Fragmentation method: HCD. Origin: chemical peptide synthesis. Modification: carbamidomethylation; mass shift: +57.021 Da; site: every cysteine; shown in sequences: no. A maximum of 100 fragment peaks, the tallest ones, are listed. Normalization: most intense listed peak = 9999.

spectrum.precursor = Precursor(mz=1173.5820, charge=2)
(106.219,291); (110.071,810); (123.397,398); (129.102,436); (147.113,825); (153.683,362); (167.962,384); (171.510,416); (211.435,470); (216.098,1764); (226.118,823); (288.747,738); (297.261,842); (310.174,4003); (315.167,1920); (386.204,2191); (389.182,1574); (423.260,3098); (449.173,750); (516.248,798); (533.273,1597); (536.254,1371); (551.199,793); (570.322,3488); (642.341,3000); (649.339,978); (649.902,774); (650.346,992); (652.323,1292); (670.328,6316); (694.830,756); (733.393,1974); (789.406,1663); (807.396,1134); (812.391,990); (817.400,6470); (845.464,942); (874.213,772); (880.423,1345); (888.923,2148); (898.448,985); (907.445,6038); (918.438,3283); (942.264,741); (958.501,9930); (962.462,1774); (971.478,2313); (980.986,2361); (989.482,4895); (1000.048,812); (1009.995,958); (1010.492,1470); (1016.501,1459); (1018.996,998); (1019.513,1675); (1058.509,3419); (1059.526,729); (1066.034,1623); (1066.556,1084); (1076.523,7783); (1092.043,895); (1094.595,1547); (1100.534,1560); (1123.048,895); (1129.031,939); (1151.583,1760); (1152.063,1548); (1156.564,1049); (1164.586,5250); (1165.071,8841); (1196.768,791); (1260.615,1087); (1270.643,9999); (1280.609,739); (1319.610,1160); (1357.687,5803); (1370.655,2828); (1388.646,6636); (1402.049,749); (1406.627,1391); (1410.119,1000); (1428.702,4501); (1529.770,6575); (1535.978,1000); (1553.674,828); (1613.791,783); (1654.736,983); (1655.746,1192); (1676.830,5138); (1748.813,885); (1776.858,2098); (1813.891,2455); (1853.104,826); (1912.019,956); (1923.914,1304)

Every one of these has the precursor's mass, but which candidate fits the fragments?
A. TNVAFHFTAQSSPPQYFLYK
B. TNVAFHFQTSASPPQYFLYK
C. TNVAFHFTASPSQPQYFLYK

Answer: C

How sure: secure
Fragment ions: immonium H (110.071), y1-H2O+ (129.102), y1+ (147.113), b2+ (216.098), internal-QP (226.118), y2+ (310.174), b3+ (315.167), b4+ (386.204), internal-PQY (389.182), y3+ (423.260), b5-NH3+ (516.248), b5+ (533.273), internal-PQYF (536.254), y4+ (570.322), b6-H2O+ (652.323), b6+ (670.328), b13++ (694.830), y5+ (733.393), a7+ (789.406), b15++ (807.396), b7+ (817.400), b16-NH3++ (880.423), b16++ (888.923), y15-H2O++ (898.448), y15++ (907.445), b8+ (918.438), y7+ (958.501), b17++ (962.462), b9-H2O+ (971.478), y16++ (980.986), b9+ (989.482), b18-H2O++ (1009.995), b18-NH3++ (1010.492), y17++ (1016.501), b18++ (1018.996), b10-H2O+ (1058.509), y18++ (1066.034), b10+ (1076.523), b19++ (1100.534), y19++ (1123.048), b11-NH3+ (1156.564), prec-H2O++ (1164.586), prec-NH3++ (1165.071), b12+ (1260.615), y10+ (1270.643), y11+ (1357.687), b13-H2O+ (1370.655), b13+ (1388.646), y12+ (1428.702), y13+ (1529.770), b15+ (1613.791), y14+ (1676.830), b16+ (1776.858), y15+ (1813.891), b17+ (1923.914)